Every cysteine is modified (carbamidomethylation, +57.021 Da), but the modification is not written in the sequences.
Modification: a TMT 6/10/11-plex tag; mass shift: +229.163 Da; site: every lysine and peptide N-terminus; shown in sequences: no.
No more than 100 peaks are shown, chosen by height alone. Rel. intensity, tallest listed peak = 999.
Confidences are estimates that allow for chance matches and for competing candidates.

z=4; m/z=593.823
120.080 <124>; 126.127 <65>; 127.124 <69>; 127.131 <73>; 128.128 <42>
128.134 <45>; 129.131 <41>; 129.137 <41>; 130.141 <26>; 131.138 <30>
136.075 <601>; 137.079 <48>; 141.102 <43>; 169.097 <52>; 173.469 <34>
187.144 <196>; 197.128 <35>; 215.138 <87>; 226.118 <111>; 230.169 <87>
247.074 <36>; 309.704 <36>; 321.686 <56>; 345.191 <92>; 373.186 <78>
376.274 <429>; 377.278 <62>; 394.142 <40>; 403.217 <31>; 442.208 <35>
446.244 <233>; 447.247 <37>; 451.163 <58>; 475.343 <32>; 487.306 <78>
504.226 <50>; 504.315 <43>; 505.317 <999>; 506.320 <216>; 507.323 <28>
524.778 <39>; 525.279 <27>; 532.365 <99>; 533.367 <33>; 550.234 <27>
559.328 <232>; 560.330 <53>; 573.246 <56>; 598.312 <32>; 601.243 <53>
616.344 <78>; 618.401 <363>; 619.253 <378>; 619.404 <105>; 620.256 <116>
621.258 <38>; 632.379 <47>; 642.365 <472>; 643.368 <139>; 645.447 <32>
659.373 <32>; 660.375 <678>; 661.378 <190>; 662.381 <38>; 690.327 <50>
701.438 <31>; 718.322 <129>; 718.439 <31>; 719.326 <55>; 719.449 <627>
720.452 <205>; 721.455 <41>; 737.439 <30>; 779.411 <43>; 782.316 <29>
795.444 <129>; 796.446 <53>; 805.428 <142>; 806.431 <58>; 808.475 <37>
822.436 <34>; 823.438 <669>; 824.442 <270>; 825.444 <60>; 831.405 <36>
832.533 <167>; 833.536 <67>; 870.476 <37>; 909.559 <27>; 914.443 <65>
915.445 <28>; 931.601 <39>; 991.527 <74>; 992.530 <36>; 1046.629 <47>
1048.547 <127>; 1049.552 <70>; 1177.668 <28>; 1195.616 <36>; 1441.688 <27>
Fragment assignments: 376.274 y1 +K | 505.317 y2 +E | 618.401 y3 +I | 309.704 y3²⁺ | 719.449 y4 +T | 832.533 y5 +I | 931.601 y6 +V | 1046.629 y7 +D | 1177.668 y8 +M | 446.244 b2 +TD | 559.328 b3 +I | 660.375 b4 +T | 823.438 b5 +Y | 991.527 b7 +PA | 1048.547 b8 +G | 1195.616 b9 +F | 1441.688 b11 +MD | 487.306 y2-H2O | 701.438 y4-H2O | 642.365 b4-H2O | 805.428 b5-H2O | 632.379 a4 | 795.444 a5 | 141.102 PA-CO internal | 169.097 PA internal | 187.144 IT-CO internal | 197.128 IT-H2O internal | 215.138 IT internal | 226.118 PAG internal | 247.074 MD internal | 373.186 PAGF internal | 394.142 FMD internal | 451.163 GFMD internal | 504.226 PAGFM internal | 619.253 PAGFMD internal | 120.080 immonium F | 136.075 immonium Y | 230.169 intact tag | 126.127 reporter ion | 127.124 reporter ion | 127.131 reporter ion | 128.128 reporter ion | 128.134 reporter ion | 129.131 reporter ion | 129.137 reporter ion | 130.141 reporter ion | 131.138 reporter ion | 137.079 immonium Y+i | 377.278 y1+i | 447.247 b2+i | 506.320 y2+i | 507.323 y2+2i | 560.330 b3+i | 619.404 y3+i | 620.256 PAGFMD internal+i | 621.258 PAGFMD internal+2i | 643.368 b4-H2O+i | 661.378 b4+i | 662.381 b4+2i | 720.452 y4+i | 721.455 y4+2i | 796.446 a5+i | 806.431 b5-H2O+i | 824.442 b5+i | 825.444 b5+2i | 833.536 y5+i | 992.530 b7+i | 1049.552 b8+i
Possible sequences:
1. TDITYPAGFMDVITIEK, 99%
PTMs: only the fixed ones
Formula: C103[13C]8H176N20[15N]2O32S
Explained intensity: 87%
Bonds covered: 14 of 16
Protein: 40S ribosomal protein S4 (CTHT_0012920, G0S1A6)
Taxon: Chaetomium thermophilum
Precursor neutral mass: 2371.263 Da
Residues whose order the peaks leave open: T1-D2, P6-A7

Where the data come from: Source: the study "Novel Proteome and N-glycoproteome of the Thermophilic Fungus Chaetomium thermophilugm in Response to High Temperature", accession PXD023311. Sample species: Thermochaetoides thermophila. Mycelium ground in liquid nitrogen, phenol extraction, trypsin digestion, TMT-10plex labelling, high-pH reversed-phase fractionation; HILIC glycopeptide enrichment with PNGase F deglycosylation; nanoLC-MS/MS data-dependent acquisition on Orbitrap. Recorded for this sample: strain: CGMCC 3.17990; material: mycelium; medium: CCM medium; time: 3 days growth; temperature: 30, 50 and 55 °C mixed in one TMT set; fraction: 6. Enzyme used for proteolysis: trypsin. Fragmentation was carried out by HCD, with Q Exactive Plus as the instrument.